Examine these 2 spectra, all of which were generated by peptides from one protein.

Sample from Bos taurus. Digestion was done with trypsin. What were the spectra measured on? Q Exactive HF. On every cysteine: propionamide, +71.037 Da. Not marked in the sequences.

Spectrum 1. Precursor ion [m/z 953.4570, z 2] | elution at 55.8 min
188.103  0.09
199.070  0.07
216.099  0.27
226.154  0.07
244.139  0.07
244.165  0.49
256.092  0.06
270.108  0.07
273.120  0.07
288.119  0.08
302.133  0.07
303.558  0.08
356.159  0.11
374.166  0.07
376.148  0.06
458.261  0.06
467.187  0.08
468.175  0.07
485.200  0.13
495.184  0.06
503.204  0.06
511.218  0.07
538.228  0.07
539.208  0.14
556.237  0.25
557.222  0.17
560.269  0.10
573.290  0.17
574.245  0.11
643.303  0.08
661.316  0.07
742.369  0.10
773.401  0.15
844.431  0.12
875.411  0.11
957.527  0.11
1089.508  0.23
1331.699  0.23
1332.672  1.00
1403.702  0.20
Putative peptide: NTGTEAPDYLATVDVN[+0.9840]PK
Estimated probability: 98%
Other candidates: none close
Labelled peaks:
- y2, 244.165
- y4, 458.261
- y5, 573.290
- y7, 773.401
- y8, 844.431
- y9, 957.527
- y12, 1332.672
- y13, 1403.702
- b2, 216.099
- b3, 273.120
- b4, 374.166
- b5, 503.204
- b6, 574.245
- y2-H2O, 226.154
- b2-NH3, 199.070
- b3-NH3, 256.092
- b4-H2O, 356.159
- b5-H2O, 485.200
- b6-H2O, 556.237
- b6-NH3, 557.222
- a2, 188.103
- int. GTE-H2O, 270.108
- int. GTE, 288.119
- int. TEA, 302.133
- int. PDY, 376.148
- int. PDYLA, 560.269
- int. PDYLAT, 661.316

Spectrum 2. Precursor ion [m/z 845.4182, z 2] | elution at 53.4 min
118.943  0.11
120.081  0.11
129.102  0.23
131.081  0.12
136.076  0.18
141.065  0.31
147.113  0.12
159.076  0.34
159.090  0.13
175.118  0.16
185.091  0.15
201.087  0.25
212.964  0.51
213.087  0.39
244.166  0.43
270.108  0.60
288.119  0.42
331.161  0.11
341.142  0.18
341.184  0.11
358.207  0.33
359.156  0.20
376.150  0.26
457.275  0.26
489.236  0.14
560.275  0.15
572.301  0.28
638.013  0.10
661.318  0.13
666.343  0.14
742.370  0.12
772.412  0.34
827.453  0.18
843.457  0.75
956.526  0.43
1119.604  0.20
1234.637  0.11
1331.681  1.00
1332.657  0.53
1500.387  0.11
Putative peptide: GTEAPDYLATVDVNPK
Estimated probability: 99%
Other candidates: none close
Labelled peaks:
- y1, 147.113
- y2, 244.166
- y3, 358.207
- y4, 457.275
- y5, 572.301
- y7, 772.412
- y8, 843.457
- y9, 956.526
- y10, 1119.604
- y11, 1234.637
- y12, 1331.681
- y12++, 666.343
- b2, 159.076
- b3, 288.119
- b4, 359.156
- y1-H2O, 129.102
- y3-NH3, 341.184
- b2-H2O, 141.065
- b3-H2O, 270.108
- b4-H2O, 341.142
- a2, 131.081
- a4, 331.161
- int. PD-CO, 185.091
- int. EA, 201.087
- int. PD, 213.087
- int. PDY, 376.150
- int. PDYL, 489.236
- int. PDYLA, 560.275
- int. PDYLAT, 661.318
- imm(Y), 136.076

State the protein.
Methanethiol oxidase (SELENBP1, Q2KJ32).

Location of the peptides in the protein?
NTGTEAPDYLATVDVNPK (35-52), GTEAPDYLATVDVNPK (37-52).

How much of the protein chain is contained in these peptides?
4% of the protein: 18 of 472 residues.